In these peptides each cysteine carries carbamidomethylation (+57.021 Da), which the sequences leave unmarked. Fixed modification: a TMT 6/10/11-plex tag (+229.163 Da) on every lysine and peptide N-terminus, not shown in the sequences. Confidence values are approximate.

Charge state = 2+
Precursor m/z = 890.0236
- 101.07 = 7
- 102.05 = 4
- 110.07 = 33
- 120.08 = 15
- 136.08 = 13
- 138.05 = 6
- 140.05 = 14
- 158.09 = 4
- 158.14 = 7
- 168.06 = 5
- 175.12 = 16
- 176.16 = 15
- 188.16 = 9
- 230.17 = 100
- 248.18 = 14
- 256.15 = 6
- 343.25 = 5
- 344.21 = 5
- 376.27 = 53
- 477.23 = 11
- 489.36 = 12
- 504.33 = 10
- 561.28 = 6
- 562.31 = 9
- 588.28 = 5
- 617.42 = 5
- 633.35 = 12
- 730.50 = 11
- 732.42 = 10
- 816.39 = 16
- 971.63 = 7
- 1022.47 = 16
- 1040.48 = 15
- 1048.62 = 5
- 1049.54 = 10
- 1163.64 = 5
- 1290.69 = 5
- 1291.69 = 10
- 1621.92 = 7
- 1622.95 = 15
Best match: GGFAAVTTDLQIK
Confidence: confident, 99%
Not ruled out: none
Mods: only the fixed ones | Molecular formula: C75[13C]8H137N17[15N]2O23 | Mass error: -1.0 ppm | Explained intensity: 48% | Backbone bonds with an ion: 8 of 12 | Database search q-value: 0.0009 | Protein: protein-tyrosine-phosphatase (NEMVEDRAFT_v1g205787, A7S2I3) | Residues: 707-719 | Observed mass: 1778.033 Da
Assigned peaks: 376.27 (y1) | 489.36 (y2) | 617.42 (y3) | 730.50 (y4) | 344.21 (b2) | 562.31 (b4) | 633.35 (b5) | 732.42 (b6) | 1049.54 (b9) | 1290.69 (b11) | 101.07 (immonium Q) | 120.08 (immonium F) | 230.17 (tag ion)

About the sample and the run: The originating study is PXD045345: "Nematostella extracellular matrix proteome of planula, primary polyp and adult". The sample was prepared from Nematostella vectensis. The enzyme used for digestion was trypsin. Instrument | Q Exactive.